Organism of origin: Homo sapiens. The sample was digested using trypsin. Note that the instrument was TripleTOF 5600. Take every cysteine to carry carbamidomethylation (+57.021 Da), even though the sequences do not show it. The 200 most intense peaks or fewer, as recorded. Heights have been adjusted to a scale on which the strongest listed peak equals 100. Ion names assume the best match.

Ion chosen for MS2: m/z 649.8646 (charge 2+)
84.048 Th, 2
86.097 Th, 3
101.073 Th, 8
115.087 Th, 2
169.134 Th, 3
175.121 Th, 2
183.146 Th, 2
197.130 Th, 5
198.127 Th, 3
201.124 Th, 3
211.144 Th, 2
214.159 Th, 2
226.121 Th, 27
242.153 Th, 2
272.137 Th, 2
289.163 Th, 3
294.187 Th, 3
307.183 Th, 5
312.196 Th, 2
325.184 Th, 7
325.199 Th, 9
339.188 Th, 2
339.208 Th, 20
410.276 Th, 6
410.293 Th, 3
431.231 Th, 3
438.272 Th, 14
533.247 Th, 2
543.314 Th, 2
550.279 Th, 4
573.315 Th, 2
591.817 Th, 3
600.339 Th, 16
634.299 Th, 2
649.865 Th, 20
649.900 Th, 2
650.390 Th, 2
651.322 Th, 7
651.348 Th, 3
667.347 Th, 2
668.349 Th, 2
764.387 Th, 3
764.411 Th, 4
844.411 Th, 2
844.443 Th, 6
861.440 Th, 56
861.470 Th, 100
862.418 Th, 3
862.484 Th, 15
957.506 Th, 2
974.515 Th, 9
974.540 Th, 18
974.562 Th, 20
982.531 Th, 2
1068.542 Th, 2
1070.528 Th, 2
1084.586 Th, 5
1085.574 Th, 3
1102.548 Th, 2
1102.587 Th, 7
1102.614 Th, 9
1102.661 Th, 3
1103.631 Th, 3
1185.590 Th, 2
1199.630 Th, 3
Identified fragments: 86.10 Imm-L/I, 169.13 a(2), 175.12 y(1), 197.13 b(2), 211.14 LP internal, 226.12 PQ internal, 272.14 y(2)-NH3, 289.16 y(2), 307.18 b(3)-H2O, 325.18 b(3), 410.28 a(4), 431.23 y(7) 2+, 438.27 b(4), 533.25 y(4)-NH3, 550.28 y(4), 591.82 y(10)-NH3 2+, 600.34 y(10) 2+, 634.30 y(5)-NH3, 649.87 precursor 2+, 650.39 PQLPIT internal, 764.41 y(6), 844.44 y(7)-NH3, 861.47 y(7), 957.51 y(8)-NH3, 974.54 y(8), 1084.59 y(9)-H2O, 1085.57 y(9)-NH3, 1102.59 y(9), 1199.63 y(10)
Best match: VPQLPITNFNR (prob. 0.99)
Formula: C59H95N17O16; Theoretical neutral mass: 1297.7143 Da; Share of listed intensity explained: 56%; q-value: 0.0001; Protein: Filamin-C (FLNC, Q14315); Protein positions: 173-183; Taxon: Homo sapiens; Measured neutral mass: 1297.715 Da